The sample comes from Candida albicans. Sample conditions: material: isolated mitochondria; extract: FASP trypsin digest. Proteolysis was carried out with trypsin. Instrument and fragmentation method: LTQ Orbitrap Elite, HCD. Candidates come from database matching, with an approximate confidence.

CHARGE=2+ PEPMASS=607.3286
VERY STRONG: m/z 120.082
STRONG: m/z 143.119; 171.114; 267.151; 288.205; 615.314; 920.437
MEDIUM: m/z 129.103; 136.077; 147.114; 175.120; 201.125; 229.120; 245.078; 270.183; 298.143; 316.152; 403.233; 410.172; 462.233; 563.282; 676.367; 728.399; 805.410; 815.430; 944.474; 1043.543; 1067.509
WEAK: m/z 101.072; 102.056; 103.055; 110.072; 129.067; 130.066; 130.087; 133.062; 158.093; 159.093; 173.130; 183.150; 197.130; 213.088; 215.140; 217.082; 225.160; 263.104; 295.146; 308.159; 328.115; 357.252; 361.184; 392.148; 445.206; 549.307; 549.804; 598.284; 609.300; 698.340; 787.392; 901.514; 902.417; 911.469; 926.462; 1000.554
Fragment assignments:
ion	m/z
imm(E)	102.056
a2	143.119
y1-17	158.093
b2	171.114
y1	175.120
b3	270.183
y2	288.205
VES-18 internal	298.143
y5^2	308.159
VES internal	316.152
PDD internal	328.115
y3	403.233
y5-17	598.284
y5	615.314
y6	728.399
y7	815.430
y8	944.474
y9	1043.543
Possible peptides: {"AVVESLPDDLR": "99%"}
Mods: none | Elemental formula: C52H88N14O19 | Theoretical neutral mass: 1212.6350 Da | Backbone bonds with an ion: 8 of 10 | From protein: Phm7p (PHM7, A0A1D8PI19) | Species: Candida albicans | Precursor neutral mass: 1212.643 Da | Order not fixed by the main ion series: A1-V2, P7-D8
Probably co-isolated: FFDEITTGER (2+), giving b2 295.146, y3 361.184, b3 410.172, y4 462.233, y5 563.282, y6 676.367, y7 805.410, y8 920.437, y9 1067.509